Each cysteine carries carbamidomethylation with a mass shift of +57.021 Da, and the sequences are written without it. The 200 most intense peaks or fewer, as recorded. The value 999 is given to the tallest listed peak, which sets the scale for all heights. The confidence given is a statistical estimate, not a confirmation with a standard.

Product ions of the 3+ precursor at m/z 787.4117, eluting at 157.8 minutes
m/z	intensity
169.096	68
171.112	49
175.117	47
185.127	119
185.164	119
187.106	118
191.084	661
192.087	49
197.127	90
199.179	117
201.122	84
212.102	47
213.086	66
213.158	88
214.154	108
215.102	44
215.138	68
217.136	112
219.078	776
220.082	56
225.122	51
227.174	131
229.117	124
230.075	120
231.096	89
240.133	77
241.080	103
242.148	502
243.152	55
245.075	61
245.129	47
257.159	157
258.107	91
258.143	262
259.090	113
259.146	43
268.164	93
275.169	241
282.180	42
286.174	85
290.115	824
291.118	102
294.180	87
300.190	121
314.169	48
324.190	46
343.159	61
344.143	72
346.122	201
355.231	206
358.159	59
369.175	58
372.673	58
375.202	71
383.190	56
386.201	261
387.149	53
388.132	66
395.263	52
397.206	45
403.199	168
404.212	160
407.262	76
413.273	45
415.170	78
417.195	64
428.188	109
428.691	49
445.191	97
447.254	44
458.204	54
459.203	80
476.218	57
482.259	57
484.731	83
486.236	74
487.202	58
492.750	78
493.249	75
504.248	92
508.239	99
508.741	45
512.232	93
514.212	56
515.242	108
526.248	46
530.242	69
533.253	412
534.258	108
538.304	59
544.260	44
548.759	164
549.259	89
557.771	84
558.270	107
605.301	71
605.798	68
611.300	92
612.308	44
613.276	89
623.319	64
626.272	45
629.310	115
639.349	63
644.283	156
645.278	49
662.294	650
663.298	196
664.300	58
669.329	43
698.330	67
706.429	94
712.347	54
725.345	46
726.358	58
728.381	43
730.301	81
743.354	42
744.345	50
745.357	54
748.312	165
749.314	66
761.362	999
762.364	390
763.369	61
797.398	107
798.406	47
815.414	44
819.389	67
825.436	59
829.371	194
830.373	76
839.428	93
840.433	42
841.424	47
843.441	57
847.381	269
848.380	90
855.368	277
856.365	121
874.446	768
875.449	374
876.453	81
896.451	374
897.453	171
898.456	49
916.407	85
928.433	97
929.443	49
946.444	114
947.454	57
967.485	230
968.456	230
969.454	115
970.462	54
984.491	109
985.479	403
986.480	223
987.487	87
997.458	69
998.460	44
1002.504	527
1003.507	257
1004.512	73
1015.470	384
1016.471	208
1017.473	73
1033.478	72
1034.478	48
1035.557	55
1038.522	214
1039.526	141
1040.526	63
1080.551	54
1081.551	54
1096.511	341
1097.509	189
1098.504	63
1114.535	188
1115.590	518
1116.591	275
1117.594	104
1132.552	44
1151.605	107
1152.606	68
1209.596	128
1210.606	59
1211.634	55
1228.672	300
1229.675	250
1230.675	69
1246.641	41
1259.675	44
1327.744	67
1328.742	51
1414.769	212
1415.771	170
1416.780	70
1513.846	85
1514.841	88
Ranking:
  SMALTEDVVSVILQLVEEEQK (prob. 99%)
Chemical formula: C102H174N24O37S
Monoisotopic mass: 2359.2192 Da
Precursor error: -2.5 ppm
Matched intensity: 71%
Backbone bonds with an ion: 17 of 20
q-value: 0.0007
From protein: Zinc finger, C3HC-type containing 1 (ZC3HC1, A0A671YV78)
Residues: 185-205
Taxon: Sparus aurata
Order not shown by the fragments: S1-M2, E6-D7, Q20-K21
Peak identities: 761.362 -> y6, 290.115 -> b3, 219.078 -> b2, 874.446 -> y7, 191.084 -> a2, 662.294 -> y5, 1002.504 -> y8, 1115.590 -> y9, 242.148 -> internal-LQ, 533.253 -> y4, 985.479 -> y8-17, 762.364 -> y6 iso1, 1015.470 -> b10-18, 875.449 -> y7 iso1, 1228.672 -> y10, 1116.591 -> y9 iso1, 847.381 -> b8, 258.143 -> y2-17, 386.201 -> y3-18, 1003.507 -> y8 iso1, 1229.675 -> y10 iso1, 275.169 -> y2, 986.480 -> y8-17 iso1, 1414.769 -> y12, 1016.471 -> b10-18 iso1, 355.231 -> internal-ILQ, 346.122 -> internal-TED, 663.298 -> y5 iso1, 829.371 -> b8-18, 1114.535 -> b11-18, 1415.771 -> y12 iso1, 403.199 -> b4, 748.312 -> b7, 404.212 -> y3, 257.159 -> y2-18, 644.283 -> y5-18, 227.174 -> internal-IL, 229.117 -> internal-VE, 300.190 -> internal-SVI, 185.164 -> internal-VI-28, 185.127 -> internal-AL, 187.106 -> internal-VS, 199.179 -> internal-IL-28, 946.444 -> b9, 259.090 -> internal-EE, 984.491 -> y8-18, 214.154 -> internal-LQ-28, 515.242 -> y4-18, 534.258 -> y4 iso1, 1117.594 -> y9 iso2, 241.080 -> internal-EE-18, 291.118 -> b3 iso1, 445.191 -> internal-TEDV, 928.433 -> b9-18, 268.164 -> internal-ALT-18, 504.248 -> b5, 258.107 -> internal-EQ, 848.380 -> b8 iso1, 197.127 -> internal-LT-18, 231.096 -> internal-TE, 213.158 -> internal-VI, 1514.841 -> y13 iso1, 987.487 -> y8-17 iso2, 286.174 -> internal-ALT, 1513.846 -> y13, 201.122 -> internal-VE-28, 730.301 -> b7-18, 876.453 -> y7 iso2, 459.203 -> internal-LTED, 492.750 -> y8-18^2+, 830.373 -> b8-18 iso1, 493.249 -> y8-18^2+ iso1, 486.236 -> b5-18, 1004.512 -> y8 iso2, 1017.473 -> b10-18 iso2, 1033.478 -> b10, 344.143 -> internal-EDV, 375.202 -> a4, 1416.780 -> y12 iso2, 1230.675 -> y10 iso2, 215.138 -> internal-LT, 169.096 -> internal-VS-18, 819.389 -> a8, 1327.744 -> y11, 213.086 -> internal-TE-18, 388.132 -> internal-EEE, 749.314 -> b7 iso1, 763.369 -> y6 iso2, 245.075 -> internal-ED, 358.159 -> internal-VEE, 664.300 -> y5 iso2, 372.673 -> y6-17^2+, 487.202 -> internal-VEEE, 947.454 -> b9 iso1, 220.082 -> b2 iso1, 243.152 -> internal-LQ iso1, 1211.634 -> y10-17, 387.149 -> internal-EEQ, 1328.742 -> y11 iso1, 929.443 -> b9-18 iso1, 192.087 -> a2 iso1, 314.169 -> internal-DVV, 1034.478 -> b10 iso1, 413.273 -> internal-SVIL, 215.102 -> internal-DV, 1132.552 -> b11, 259.146 -> y2-17 iso1, 282.180 -> internal-SVI-18, 743.354 -> y6-18

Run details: This sample is of Sparus aurata origin. The proteins underwent trypsin digestion. Spectra from Q Exactive.